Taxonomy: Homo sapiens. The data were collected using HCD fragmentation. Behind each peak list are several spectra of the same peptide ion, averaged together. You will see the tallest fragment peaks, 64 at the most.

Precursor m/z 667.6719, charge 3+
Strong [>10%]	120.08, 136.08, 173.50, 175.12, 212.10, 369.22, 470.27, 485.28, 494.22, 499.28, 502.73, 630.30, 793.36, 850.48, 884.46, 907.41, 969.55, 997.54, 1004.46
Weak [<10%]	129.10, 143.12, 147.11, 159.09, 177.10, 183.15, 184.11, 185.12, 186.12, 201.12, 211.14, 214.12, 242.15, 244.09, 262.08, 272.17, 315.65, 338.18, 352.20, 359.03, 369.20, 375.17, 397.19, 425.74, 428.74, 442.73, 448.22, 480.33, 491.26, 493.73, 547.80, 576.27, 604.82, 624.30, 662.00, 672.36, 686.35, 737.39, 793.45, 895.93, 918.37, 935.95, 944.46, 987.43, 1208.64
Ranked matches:
#1 LPLRPSEGFPNYC[+57.0215]TPPR [99%]
PTMs: carbamidomethylation on C13; Chemical formula: C90H137N25O25S; Calculated monoisotopic mass: 1999.9938 Da; Source protein: Keratinocyte proline-rich protein (KPRP, Q5T749); Protein positions: 283-299; Species: Homo sapiens; Order taken from the database: L3-R4, P5-E7
Peak annotations:
ion	m/z
Imm-F	120.08
Imm-Y	136.08
y1	175.12
a2	183.15
int. PN-CO	184.11
y3²⁺	185.12
b2	211.14
int. PN	212.10
int. C[+57.0215]T	262.08
y2	272.17
y5²⁺	315.65
y3-NH3	352.20
y3	369.22
int. PNY	375.17
y6²⁺	397.19
b8²⁺	425.74
y4	470.27
b4	480.33
y8-H2O²⁺	493.73
y8-NH3²⁺	494.22
b9²⁺	499.28
y8²⁺	502.73
b10²⁺	547.80
y9²⁺	576.27
b11²⁺	604.82
y5	630.30
precursor-NH3³⁺	662.00
b12²⁺	686.35
y6	793.36
b7	793.45
b8	850.48
y15²⁺	895.93
y7	907.41
y16-NH3²⁺	935.95
y16²⁺	944.46
a9	969.55
y8-NH3	987.43
b9	997.54
y8	1004.46
b11	1208.64